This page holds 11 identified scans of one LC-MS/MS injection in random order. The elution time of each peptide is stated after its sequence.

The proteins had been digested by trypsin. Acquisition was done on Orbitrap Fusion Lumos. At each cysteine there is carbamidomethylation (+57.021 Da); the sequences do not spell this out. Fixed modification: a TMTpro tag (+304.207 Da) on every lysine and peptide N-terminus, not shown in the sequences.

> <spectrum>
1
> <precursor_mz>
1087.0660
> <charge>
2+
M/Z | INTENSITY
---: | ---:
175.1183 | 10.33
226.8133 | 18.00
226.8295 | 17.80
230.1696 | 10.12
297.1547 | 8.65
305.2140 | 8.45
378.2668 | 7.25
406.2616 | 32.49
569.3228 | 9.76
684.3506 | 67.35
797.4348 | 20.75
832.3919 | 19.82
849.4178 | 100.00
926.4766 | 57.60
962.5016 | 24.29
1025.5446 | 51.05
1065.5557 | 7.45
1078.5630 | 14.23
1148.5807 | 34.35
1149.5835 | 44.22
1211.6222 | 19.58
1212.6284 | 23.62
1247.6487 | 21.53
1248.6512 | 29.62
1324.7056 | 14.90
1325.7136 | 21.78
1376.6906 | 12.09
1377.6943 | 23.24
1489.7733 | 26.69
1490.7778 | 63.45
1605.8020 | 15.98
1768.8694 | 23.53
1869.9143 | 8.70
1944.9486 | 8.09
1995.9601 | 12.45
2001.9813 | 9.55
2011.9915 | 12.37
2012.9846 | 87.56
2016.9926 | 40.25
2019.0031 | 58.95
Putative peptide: TYDLEVWIPAQNTYR
Match probability: 99%
Identified fragments: 175.1183 y1 | 849.4178 y7 | 962.5016 y8 | 1148.5807 y9 | 1247.6487 y10 | 1376.6906 y11 | 1489.7733 y12 | 406.2616 b1 | 569.3228 b2 | 684.3506 b3 | 797.4348 b4 | 926.4766 b5 | 1025.5446 b6 | 1211.6222 b7 | 1324.7056 b8 | 832.3919 y7-NH3 | 378.2668 a1 | 297.1547 internal PAQ | 305.2140 cleaved tag | 1149.5835 y9 iso1 | 1212.6284 b7 iso1 | 1248.6512 y10 iso1 | 1325.7136 b8 iso1
RT (min): 83.8

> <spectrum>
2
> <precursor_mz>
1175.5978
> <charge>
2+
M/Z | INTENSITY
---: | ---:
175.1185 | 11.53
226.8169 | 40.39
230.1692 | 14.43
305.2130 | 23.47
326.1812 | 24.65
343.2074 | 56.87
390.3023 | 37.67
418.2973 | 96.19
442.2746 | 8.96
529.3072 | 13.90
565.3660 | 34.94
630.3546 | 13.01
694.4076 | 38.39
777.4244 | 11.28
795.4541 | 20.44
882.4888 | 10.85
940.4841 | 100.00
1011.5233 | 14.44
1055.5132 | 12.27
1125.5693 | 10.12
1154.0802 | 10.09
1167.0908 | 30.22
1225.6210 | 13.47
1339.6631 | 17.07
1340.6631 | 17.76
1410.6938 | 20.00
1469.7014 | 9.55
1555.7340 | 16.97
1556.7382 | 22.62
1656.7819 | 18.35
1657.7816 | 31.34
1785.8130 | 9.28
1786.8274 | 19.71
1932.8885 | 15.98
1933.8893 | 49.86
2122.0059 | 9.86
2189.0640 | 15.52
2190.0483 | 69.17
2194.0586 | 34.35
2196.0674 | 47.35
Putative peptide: LFETSENGLDYFTSVPAR
Match probability: 99%
Identified fragments: 175.1185 y1 | 343.2074 y3 | 442.2746 y4 | 529.3072 y5 | 630.3546 y6 | 777.4244 y7 | 940.4841 y8 | 1055.5132 y9 | 1225.6210 y11 | 1339.6631 y12 | 1555.7340 y14 | 1656.7819 y15 | 1785.8130 y16 | 1932.8885 y17 | 418.2973 b1 | 565.3660 b2 | 694.4076 b3 | 795.4541 b4 | 882.4888 b5 | 1011.5233 b6 | 1125.5693 b7 | 1410.6938 b10 | 326.1812 y3-NH3 | 1556.7382 b11-NH3 | 390.3023 a1 | 1167.0908 p-NH3 2+ | 305.2130 cleaved tag | 1340.6631 y12 iso1 | 1657.7816 y15 iso1 | 1786.8274 y16 iso1
RT (min): 85.5

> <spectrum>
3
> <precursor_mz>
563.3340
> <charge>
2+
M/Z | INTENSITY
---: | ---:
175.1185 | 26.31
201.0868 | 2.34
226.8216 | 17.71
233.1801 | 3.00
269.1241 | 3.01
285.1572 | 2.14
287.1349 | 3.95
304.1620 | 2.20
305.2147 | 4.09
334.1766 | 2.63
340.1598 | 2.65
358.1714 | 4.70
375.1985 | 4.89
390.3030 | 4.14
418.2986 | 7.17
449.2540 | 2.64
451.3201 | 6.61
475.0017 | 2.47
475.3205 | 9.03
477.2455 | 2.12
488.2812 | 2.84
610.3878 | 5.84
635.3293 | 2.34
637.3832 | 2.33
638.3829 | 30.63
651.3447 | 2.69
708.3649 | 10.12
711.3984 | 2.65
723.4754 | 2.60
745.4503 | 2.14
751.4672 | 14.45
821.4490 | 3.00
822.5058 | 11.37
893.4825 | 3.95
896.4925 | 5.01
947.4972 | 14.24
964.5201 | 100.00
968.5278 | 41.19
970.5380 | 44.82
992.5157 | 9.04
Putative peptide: LGYIAER
Match probability: 99%
Identified fragments: 175.1185 y1 | 304.1620 y2 | 375.1985 y3 | 488.2812 y4 | 651.3447 y5 | 708.3649 y6 | 418.2986 b1 | 475.3205 b2 | 638.3829 b3 | 751.4672 b4 | 822.5058 b5 | 287.1349 y2-NH3 | 358.1714 y3-NH3 | 390.3030 a1 | 610.3878 a3 | 723.4754 a4 | 334.1766 internal GYI | 305.2147 cleaved tag
RT (min): 56.8

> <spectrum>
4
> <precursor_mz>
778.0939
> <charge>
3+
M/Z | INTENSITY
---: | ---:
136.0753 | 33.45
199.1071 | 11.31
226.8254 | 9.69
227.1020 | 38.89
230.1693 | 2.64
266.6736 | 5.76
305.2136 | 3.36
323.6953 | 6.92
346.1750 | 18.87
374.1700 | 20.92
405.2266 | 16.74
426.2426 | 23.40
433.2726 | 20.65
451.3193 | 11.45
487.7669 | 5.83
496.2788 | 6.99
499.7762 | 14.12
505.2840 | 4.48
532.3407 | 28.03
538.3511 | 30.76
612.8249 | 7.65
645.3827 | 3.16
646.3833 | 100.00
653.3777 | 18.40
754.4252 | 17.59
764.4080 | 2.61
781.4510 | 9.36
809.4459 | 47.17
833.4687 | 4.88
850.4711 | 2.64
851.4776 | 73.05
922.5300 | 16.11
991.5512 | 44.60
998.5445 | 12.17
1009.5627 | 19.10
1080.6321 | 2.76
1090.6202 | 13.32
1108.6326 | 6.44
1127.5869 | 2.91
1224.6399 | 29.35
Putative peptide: GAVNYLSVPEFPTDSK
Match probability: 99%
Identified fragments: 451.3193 y1 | 538.3511 y2 | 653.3777 y3 | 754.4252 y4 | 851.4776 y5 | 426.2426 y5 2+ | 998.5445 y6 | 499.7762 y6 2+ | 1127.5869 y7 | 1224.6399 y8 | 612.8249 y8 2+ | 433.2726 b2 | 532.3407 b3 | 646.3833 b4 | 809.4459 b5 | 922.5300 b6 | 1009.5627 b7 | 1108.6326 b8 | 833.4687 y5-H2O | 991.5512 b7-H2O | 1090.6202 b8-H2O | 781.4510 a5 | 1080.6321 a8 | 199.1071 internal PT | 227.1020 internal PE | 346.1750 internal FPT | 374.1700 internal PEF | 136.0753 Y immonium | 305.2136 cleaved tag
RT (min): 80.5

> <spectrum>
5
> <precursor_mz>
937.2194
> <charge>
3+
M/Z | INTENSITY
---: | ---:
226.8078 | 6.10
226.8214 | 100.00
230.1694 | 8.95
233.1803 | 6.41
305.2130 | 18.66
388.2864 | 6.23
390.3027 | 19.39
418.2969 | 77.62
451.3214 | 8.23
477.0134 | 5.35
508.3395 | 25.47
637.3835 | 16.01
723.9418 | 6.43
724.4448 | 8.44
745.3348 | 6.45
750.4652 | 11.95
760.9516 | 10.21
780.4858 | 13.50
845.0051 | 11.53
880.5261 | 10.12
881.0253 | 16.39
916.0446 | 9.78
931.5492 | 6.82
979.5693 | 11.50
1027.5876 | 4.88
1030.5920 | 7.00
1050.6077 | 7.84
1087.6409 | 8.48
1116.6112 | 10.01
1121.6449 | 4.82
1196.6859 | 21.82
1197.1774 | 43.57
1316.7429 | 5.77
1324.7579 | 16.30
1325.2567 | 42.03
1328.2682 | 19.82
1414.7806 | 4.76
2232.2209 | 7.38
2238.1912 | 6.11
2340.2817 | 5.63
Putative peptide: IPELEKQLEAATQLEGK
Match probability: 99%
Identified fragments: 451.3214 y1 | 508.3395 y2 | 637.3835 y3 | 750.4652 y4 | 979.5693 y6 | 1050.6077 y7 | 1121.6449 y8 | 1196.6859 y16 2+ | 418.2969 b1 | 723.9418 b7 2+ | 780.4858 b8 2+ | 845.0051 b9 2+ | 880.5261 b10 2+ | 916.0446 b11 2+ | 1030.5920 b13 2+ | 390.3027 a1 | 931.5492 p-NH3 3+ | 305.2130 cleaved tag | 724.4448 b7 2+ iso1 | 881.0253 b10 2+ iso1 | 1197.1774 y16 2+ iso1
RT (min): 86.2

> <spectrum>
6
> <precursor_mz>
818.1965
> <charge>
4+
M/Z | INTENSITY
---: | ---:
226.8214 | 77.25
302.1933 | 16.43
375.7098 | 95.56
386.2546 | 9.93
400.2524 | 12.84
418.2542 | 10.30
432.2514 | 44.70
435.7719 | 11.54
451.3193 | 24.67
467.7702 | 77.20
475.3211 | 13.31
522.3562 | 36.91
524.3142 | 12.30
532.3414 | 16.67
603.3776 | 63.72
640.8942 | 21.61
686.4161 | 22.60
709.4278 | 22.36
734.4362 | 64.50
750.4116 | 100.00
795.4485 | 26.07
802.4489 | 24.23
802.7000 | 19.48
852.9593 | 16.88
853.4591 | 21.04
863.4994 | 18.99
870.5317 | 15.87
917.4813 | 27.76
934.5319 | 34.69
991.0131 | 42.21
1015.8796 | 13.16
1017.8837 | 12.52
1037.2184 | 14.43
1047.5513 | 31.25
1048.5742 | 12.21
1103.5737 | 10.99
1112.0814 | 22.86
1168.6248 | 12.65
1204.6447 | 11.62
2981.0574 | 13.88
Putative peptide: GLGAM(ox)IAIELFEDGDHNKPDAK
Match probability: 99%
Identified fragments: 451.3193 y1 | 522.3562 y2 | 734.4362 y4 | 640.8942 y6 2+ | 709.4278 y7 2+ | 795.4485 y9 2+ | 852.9593 y10 2+ | 917.4813 y11 2+ | 991.0131 y12 2+ | 1047.5513 y13 2+ | 1112.0814 y14 2+ | 1168.6248 y15 2+ | 475.3211 b2 | 532.3414 b3 | 603.3776 b4 | 750.4116 b5 | 863.4994 b6 | 934.5319 b7 | 1103.5737 y14-NH3 2+ | 686.4161 b5-CH4SO | 870.5317 b7-CH4SO | 853.4591 y10 2+ iso1
RT (min): 85.2

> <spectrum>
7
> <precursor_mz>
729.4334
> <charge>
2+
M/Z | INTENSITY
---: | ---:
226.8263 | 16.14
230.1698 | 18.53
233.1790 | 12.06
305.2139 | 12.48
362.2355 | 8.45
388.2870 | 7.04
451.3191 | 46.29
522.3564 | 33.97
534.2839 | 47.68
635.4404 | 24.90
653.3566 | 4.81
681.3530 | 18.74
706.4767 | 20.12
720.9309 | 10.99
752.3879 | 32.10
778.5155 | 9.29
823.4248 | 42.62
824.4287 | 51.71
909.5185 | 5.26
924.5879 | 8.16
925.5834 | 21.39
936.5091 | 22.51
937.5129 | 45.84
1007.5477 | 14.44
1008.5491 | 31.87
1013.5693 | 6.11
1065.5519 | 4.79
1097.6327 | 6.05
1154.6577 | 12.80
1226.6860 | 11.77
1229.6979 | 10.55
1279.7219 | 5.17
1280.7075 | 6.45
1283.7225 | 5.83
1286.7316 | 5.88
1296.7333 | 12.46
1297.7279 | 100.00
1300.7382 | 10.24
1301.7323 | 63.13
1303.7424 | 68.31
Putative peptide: GGDFAALAK
Match probability: 99%
Identified fragments: 451.3191 y1 | 522.3564 y2 | 635.4404 y3 | 706.4767 y4 | 924.5879 y6 | 362.2355 b1 | 534.2839 b3 | 681.3530 b4 | 752.3879 b5 | 823.4248 b6 | 936.5091 b7 | 1007.5477 b8 | 653.3566 a4 | 305.2139 cleaved tag
RT (min): 64.6

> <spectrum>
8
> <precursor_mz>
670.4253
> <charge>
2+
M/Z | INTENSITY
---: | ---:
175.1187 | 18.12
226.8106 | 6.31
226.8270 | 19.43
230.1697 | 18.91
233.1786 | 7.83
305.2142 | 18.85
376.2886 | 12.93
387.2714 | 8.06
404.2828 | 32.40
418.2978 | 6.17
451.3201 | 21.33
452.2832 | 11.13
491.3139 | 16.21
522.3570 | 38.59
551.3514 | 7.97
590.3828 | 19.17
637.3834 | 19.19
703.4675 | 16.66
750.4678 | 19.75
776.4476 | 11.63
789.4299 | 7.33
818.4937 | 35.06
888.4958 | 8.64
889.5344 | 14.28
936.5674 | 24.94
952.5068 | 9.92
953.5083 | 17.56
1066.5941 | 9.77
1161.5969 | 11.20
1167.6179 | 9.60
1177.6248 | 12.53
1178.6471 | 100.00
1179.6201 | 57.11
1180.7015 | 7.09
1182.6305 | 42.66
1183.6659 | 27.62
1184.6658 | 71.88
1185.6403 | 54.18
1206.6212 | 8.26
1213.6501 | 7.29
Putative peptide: VSVIDAK
Match probability: 99%
Identified fragments: 451.3201 y1 | 522.3570 y2 | 637.3834 y3 | 750.4678 y4 | 936.5674 y6 | 404.2828 b1 | 491.3139 b2 | 590.3828 b3 | 703.4675 b4 | 818.4937 b5 | 889.5344 b6 | 376.2886 a1 | 305.2142 cleaved tag
RT (min): 59.3

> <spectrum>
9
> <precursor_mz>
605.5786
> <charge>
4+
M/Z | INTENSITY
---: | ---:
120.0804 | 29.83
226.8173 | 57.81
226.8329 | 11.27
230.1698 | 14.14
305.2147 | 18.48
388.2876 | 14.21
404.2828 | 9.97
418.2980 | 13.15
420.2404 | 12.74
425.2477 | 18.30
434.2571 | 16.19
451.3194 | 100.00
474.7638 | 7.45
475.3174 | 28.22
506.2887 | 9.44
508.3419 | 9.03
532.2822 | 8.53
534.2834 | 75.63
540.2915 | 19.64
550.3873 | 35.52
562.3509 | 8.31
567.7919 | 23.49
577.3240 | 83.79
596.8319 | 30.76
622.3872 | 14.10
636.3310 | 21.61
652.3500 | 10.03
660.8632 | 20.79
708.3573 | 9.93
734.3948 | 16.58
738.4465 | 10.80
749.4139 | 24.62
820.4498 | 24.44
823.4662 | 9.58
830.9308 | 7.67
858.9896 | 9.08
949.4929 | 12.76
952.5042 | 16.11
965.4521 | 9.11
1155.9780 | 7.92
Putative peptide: VAFSGGEFQLNADRDGK
Match probability: 99%
Identified fragments: 451.3194 y1 | 508.3419 y2 | 540.2915 y7 2+ | 596.8319 y8 2+ | 660.8632 y9 2+ | 734.3948 y10 2+ | 404.2828 b1 | 475.3174 b2 | 622.3872 b3 | 823.4662 b6 | 952.5042 b7 | 652.3500 y9-NH3 2+ | 120.0804 F immonium | 305.2147 cleaved tag
RT (min): 68.3

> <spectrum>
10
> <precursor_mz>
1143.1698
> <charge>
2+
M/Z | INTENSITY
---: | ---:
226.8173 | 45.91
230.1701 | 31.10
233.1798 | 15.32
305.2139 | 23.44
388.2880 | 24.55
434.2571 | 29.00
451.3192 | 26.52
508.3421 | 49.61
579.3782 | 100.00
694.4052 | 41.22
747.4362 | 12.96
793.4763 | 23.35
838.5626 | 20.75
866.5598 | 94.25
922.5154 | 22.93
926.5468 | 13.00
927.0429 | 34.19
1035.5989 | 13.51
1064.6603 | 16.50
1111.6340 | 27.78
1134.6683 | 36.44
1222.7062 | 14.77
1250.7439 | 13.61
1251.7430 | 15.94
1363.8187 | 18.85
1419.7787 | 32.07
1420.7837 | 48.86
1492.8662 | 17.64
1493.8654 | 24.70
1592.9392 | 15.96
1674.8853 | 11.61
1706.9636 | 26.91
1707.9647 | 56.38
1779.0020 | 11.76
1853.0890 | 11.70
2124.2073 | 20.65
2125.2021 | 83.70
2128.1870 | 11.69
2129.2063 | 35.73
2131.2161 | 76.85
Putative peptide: EKPTWLEVDAGK
Match probability: 99%
Identified fragments: 451.3192 y1 | 508.3421 y2 | 579.3782 y3 | 694.4052 y4 | 793.4763 y5 | 922.5154 y6 | 1035.5989 y7 | 1419.7787 y10 | 926.5468 y11 2+ | 434.2571 b1 | 866.5598 b2 | 1064.6603 b4 | 1250.7439 b5 | 1363.8187 b6 | 1492.8662 b7 | 1706.9636 b9 | 838.5626 a2 | 305.2139 cleaved tag | 1251.7430 b5 iso1 | 1420.7837 y10 iso1 | 1493.8654 b7 iso1
RT (min): 69.0

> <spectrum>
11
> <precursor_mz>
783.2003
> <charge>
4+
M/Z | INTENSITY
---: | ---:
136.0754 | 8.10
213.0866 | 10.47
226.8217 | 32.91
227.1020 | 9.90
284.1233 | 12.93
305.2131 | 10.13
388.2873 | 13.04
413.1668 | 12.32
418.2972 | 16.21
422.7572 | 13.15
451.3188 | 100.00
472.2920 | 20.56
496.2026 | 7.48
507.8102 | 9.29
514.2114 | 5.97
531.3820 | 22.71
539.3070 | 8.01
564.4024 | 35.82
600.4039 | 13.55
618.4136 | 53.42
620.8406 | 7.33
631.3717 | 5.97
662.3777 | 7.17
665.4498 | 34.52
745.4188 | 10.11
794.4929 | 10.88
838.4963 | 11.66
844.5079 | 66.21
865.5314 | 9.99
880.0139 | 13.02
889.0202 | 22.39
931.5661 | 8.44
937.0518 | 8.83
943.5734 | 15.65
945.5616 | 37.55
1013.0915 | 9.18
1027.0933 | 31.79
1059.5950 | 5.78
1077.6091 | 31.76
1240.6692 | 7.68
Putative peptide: LLSPEVANDKTLYPDAETIK
Match probability: 99%
Identified fragments: 451.3188 y1 | 564.4024 y2 | 665.4498 y3 | 794.4929 y4 | 865.5314 y5 | 1077.6091 y7 | 539.3070 y7 2+ | 1240.6692 y8 | 620.8406 y8 2+ | 418.2972 b1 | 531.3820 b2 | 618.4136 b3 | 844.5079 b5 | 943.5734 b6 | 838.4963 b10 2+ | 889.0202 b11 2+ | 945.5616 b12 2+ | 1027.0933 b13 2+ | 1059.5950 y7-H2O | 600.4039 b3-H2O | 880.0139 b11-H2O 2+ | 937.0518 b12-NH3 2+ | 213.0866 internal PD | 227.1020 internal PE | 284.1233 internal PDA | 413.1668 internal PDAE | 514.2114 internal PDAET | 662.3777 internal NDK | 136.0754 Y immonium | 305.2131 cleaved tag
RT (min): 78.7